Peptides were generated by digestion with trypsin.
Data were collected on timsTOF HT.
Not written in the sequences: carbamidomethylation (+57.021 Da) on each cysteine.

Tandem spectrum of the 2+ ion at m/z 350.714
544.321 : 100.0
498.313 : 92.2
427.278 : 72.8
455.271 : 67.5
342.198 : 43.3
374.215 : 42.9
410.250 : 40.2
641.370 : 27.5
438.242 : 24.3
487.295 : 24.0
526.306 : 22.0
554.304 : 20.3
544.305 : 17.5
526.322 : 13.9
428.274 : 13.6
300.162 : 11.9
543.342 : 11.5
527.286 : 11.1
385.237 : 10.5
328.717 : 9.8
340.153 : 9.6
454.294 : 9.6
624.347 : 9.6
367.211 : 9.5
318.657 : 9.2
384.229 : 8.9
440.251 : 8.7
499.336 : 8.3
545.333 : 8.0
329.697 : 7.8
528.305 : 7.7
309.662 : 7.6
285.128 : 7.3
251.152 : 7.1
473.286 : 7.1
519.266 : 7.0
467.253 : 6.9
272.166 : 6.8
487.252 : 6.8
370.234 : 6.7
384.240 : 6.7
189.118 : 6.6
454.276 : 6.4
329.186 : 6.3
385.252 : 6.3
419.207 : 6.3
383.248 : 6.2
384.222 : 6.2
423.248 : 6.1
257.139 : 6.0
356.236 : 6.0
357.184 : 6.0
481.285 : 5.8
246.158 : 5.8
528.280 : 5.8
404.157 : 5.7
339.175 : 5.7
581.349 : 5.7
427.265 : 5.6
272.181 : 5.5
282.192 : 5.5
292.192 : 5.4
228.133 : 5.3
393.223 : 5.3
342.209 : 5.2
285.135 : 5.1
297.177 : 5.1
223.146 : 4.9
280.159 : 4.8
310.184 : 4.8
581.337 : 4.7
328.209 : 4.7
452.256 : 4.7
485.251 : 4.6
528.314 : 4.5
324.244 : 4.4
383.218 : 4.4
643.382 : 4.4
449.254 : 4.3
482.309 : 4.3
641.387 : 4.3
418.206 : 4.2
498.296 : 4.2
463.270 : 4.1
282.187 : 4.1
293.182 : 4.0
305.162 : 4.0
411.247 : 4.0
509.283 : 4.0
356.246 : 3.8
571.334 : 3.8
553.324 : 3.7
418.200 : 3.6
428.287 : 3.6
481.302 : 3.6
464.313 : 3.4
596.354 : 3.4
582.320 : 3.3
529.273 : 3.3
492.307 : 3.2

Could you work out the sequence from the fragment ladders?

With m/z 350.714 and charge 2+, the precursor has a neutral mass of 699.413 Da.

y series, read from the C-terminus, starting from water plus a proton (19.018):
y2 246.158: +227.140 = a gap that fits A + R, or L/I + N, or Q + V (order open)
y? 374.215: +128.057 = a gap that fits Q, or A + G (order open)
y? 487.295: +113.080 = L/I
y? 544.321: +57.026 = G
From the final y ion to the whole peptide (MH+): 156.10 = R

The b ladder begins at 1.007 (a proton) and is read from the N-terminus:
b? 384.240: +383.233 = a gap of unknown composition
b? 455.271: +71.031 = A
b? 526.306: +71.035 = A
The last b ion falls 156.10 short of MH+ minus water, which corresponds to R

Joining the ladders at b 384.240 and y 374.215: 57.03 = G

The matching peptide is RGIGAAR; 699.414 Da is its calculated mass. Note that the steps do not separate L from I.

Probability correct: 0.99
Peak assignments: internal GIG 228.133, y2 246.158, y3-NH3 300.162, b3-NH3 310.184, parent-NH3(2+) 342.198, y4-NH3 357.184, b4-NH3 367.211, y4 374.215, b4 384.240, a5 427.278, b5-NH3 438.242, b5 455.271, y5 487.295, a6 498.313, b6-NH3 509.283, b6 526.306, y6-NH3 527.286, y6 544.321